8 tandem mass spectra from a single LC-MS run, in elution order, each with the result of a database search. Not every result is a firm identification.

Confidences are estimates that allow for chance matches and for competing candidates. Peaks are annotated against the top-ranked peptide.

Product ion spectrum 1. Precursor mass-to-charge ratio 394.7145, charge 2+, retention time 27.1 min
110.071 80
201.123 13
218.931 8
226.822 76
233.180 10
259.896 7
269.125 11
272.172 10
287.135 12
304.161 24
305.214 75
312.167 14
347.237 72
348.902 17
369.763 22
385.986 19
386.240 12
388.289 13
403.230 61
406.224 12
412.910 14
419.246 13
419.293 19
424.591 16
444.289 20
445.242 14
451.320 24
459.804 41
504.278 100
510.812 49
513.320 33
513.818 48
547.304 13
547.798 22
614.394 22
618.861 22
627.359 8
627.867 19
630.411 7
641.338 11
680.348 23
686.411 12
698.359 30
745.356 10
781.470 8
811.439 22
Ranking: unassigned
Precursor neutral mass: 787.414 Da

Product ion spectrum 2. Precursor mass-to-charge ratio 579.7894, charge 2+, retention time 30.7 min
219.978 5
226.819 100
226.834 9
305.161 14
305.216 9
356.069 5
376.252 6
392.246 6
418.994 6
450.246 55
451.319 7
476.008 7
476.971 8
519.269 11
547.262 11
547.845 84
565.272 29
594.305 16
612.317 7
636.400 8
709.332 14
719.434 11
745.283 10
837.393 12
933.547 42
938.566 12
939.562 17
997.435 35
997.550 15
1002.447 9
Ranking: no reliable match
Precursor neutral mass: 1157.564 Da

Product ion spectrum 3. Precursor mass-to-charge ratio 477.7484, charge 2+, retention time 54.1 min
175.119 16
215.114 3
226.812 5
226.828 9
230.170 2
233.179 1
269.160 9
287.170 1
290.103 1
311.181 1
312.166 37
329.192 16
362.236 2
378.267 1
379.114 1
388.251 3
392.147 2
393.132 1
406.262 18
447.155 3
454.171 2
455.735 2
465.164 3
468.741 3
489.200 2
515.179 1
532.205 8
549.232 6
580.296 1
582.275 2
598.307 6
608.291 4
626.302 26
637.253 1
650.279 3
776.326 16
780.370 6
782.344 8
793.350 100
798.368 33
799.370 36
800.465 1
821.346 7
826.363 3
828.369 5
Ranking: no peptide assigned
Precursor neutral mass: 953.482 Da

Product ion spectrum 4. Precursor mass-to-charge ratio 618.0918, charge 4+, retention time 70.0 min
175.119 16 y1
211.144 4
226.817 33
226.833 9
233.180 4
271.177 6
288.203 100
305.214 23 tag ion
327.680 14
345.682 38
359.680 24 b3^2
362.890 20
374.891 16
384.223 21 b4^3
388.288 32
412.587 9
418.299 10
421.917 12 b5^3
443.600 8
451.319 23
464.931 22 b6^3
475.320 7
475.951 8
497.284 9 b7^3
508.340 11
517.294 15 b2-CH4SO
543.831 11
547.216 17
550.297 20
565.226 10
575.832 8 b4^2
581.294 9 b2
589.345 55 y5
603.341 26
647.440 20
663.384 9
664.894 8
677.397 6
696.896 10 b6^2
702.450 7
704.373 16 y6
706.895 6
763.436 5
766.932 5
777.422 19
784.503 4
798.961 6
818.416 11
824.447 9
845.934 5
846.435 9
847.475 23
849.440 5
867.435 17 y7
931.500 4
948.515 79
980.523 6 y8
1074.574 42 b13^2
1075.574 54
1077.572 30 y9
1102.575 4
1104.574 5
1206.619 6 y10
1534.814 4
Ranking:
- [TMTpro]-M[Oxidation]EHK[TMTpro]IEPLYDGPLFR	confident, 99%
Calculated mass: 2468.3383 Da
Mass error: -0.1 ppm
Backbone bonds with an ion: 11 of 14
Protein's organism: Bdellovibrio bacteriovorus
Precursor neutral mass: 2468.338 Da

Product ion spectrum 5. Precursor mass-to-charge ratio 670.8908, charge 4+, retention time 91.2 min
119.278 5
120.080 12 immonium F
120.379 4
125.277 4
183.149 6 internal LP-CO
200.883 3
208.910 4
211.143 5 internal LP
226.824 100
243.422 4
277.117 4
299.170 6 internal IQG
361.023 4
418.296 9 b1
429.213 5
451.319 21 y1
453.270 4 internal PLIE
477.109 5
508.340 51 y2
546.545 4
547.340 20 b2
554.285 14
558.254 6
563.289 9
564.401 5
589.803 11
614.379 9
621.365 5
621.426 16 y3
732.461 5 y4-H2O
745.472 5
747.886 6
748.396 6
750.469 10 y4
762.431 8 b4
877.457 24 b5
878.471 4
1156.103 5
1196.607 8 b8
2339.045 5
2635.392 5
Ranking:
- [TMTpro]-IESQDFTAIQGLPLIELGK[TMTpro]	confident, 99%
Calculated mass: 2679.5344 Da
Mass error: -0.1 ppm
Backbone bonds with an ion: 9 of 18
Protein's organism: Bdellovibrio bacteriovorus
Precursor neutral mass: 2679.534 Da

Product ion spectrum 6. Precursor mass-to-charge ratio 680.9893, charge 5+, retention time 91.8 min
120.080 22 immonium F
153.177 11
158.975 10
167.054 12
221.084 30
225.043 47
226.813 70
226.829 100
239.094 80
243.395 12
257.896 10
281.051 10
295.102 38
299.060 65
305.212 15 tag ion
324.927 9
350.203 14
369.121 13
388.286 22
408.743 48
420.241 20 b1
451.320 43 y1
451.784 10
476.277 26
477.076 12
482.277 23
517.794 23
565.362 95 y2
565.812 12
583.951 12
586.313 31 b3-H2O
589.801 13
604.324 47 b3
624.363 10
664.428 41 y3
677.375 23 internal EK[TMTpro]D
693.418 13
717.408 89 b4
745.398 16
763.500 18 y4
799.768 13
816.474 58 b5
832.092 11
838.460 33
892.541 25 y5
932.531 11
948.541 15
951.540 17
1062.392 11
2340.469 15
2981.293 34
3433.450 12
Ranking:
- [TMTpro]-DPSIVFAAIEK[TMTpro]DPEQFIEVVNK[TMTpro]	probable, 90%
Calculated mass: 3399.9111 Da
Mass error: -0.3 ppm
Backbone bonds with an ion: 9 of 21
Protein's organism: Bdellovibrio bacteriovorus
Precursor neutral mass: 3399.910 Da

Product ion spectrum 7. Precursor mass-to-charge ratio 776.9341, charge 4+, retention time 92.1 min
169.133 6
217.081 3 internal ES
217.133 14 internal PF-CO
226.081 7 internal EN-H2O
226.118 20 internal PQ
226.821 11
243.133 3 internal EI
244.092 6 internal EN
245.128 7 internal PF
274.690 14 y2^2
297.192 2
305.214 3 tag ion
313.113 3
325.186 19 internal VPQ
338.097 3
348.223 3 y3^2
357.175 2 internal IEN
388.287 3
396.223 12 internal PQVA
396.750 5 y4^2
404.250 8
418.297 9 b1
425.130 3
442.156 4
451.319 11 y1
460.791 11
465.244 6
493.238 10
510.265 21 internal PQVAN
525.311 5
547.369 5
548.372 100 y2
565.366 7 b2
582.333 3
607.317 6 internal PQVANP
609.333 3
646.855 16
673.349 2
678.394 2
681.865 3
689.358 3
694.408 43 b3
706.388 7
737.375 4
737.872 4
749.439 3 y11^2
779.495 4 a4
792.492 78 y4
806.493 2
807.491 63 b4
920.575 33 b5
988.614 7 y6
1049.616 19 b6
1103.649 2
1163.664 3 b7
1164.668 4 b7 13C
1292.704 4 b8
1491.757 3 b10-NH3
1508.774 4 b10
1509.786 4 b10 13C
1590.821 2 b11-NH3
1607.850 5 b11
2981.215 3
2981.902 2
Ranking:
- [TMTpro]-IFEIIENESEVPQVANPVPFPK[TMTpro]	confident, 99%
Calculated mass: 3103.7091 Da
Mass error: -0.6 ppm
Backbone bonds with an ion: 15 of 21
Protein's organism: Bdellovibrio bacteriovorus
Precursor neutral mass: 3103.707 Da

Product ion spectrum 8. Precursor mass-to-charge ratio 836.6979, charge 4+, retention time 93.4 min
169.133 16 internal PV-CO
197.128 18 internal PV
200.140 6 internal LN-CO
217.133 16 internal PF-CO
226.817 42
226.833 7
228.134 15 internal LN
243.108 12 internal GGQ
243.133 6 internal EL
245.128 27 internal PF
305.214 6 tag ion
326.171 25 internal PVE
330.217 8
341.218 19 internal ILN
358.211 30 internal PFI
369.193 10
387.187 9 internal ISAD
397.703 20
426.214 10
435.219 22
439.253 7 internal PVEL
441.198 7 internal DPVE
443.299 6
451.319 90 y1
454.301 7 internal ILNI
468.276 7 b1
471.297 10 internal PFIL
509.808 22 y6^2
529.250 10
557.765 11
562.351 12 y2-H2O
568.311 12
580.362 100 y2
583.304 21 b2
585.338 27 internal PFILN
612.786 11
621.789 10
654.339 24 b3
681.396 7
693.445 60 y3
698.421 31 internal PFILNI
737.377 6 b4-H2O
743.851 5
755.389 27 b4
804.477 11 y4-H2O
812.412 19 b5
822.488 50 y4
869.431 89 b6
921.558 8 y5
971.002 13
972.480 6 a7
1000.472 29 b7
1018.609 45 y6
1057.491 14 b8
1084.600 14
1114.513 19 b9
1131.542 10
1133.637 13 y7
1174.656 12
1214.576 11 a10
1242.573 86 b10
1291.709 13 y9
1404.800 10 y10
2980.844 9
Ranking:
- [TMTpro]-YDATGGMGGQPFILNIISADPVELEK[TMTpro]	confident, 99%
Calculated mass: 3342.7667 Da
Mass error: -1.2 ppm
Backbone bonds with an ion: 19 of 25
Protein's organism: Bdellovibrio bacteriovorus
Precursor neutral mass: 3342.762 Da

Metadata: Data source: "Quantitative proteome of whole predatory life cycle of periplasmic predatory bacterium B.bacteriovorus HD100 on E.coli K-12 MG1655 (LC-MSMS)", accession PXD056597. Organism of origin: Bdellovibrio bacteriovorus HD100. Experimental condition: strain: HD100 and K-12 MG1655; material: cell pellet; genotype: wild type; medium: Ca/HEPES buffer. The sample was digested using trypsin. Instrument: Orbitrap Fusion Lumos.